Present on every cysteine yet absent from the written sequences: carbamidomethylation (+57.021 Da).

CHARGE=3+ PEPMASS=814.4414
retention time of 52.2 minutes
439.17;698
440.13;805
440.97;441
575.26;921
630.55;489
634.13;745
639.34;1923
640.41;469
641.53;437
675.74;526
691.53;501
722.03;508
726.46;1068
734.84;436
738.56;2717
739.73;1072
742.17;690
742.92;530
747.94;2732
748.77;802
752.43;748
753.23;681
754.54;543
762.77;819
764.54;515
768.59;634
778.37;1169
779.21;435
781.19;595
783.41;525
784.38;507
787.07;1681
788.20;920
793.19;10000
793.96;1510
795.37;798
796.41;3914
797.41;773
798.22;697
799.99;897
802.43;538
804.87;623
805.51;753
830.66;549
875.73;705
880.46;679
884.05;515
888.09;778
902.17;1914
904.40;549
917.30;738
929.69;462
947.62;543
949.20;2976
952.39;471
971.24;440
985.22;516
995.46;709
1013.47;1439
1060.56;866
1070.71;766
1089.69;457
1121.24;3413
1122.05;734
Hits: {"TVTDKFLAAIISSVDKIPYGM(ox)R": "99%"}
Elemental formula: C110H181N27O33S; Monoisotopic mass: 2440.3036 Da; Precursor mass error: -0.5 ppm; Explained intensity: 30%; Bonds covered: 12 of 21
What each peak is: [(639.34, "y(5)"), (640.41, "y(5) iso1"), (691.53, "y(12)²⁺"), (747.94, "y(13)²⁺ or y(20)³⁺"), (752.43, "y(6)"), (783.41, "y(14)²⁺"), (805.51, "b(7)"), (880.46, "y(7)"), (902.17, "b(17)²⁺"), (947.62, "b(9)"), (949.20, "y(17)²⁺"), (995.46, "y(8)"), (1013.47, "y(18)²⁺"), (1060.56, "b(10) or b(20)²⁺"), (1070.71, "y(19)²⁺"), (1121.24, "y(20)²⁺")]

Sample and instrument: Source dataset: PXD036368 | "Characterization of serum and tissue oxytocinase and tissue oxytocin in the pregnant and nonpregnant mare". Sample from Equus caballus. The proteins underwent trypsin digestion. The experiment used Orbitrap Fusion as its mass spectrometer. MS2 resolution: low (0.5 m/z tolerance).